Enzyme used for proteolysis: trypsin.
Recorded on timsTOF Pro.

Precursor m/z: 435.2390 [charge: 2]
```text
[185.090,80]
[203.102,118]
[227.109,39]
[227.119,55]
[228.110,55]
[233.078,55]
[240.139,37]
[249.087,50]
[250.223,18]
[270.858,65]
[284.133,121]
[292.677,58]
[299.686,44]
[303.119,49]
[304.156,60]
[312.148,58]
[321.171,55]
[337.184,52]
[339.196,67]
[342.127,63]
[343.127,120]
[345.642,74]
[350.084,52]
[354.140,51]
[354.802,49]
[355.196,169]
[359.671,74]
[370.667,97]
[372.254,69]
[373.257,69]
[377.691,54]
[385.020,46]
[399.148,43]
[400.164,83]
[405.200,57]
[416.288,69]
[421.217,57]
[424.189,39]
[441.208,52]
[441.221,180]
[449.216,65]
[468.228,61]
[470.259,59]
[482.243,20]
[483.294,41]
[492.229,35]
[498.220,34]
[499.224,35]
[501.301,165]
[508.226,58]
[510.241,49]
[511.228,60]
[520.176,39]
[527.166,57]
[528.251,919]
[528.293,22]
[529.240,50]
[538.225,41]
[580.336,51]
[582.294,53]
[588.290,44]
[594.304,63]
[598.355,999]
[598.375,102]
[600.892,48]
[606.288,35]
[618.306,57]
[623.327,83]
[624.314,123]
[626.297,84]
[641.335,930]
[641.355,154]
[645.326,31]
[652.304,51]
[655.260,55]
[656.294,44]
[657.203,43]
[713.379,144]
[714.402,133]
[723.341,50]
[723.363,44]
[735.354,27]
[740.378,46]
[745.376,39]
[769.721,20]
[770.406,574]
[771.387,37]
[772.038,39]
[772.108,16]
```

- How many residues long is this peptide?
  Residues: 8.

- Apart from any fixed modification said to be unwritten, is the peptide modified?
  No, nothing to report.

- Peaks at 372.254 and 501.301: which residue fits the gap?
  The spacing of 129.047 matches glutamate (E), whose residue mass is 129.043.

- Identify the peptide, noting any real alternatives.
  SPSPEKPK
Posterior probability: 0.90

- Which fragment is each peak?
  185.090 = b2; 299.686 = y5^2; 372.254 = y3; 483.294 = y4-H2O; 498.220 = b5; 501.301 = y4; 580.336 = y5-H2O; 598.355 = y5; 723.363 = b7

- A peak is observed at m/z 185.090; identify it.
  m/z 185.090 is due to b2, that is, the first 2 residues (SP), charge 1+.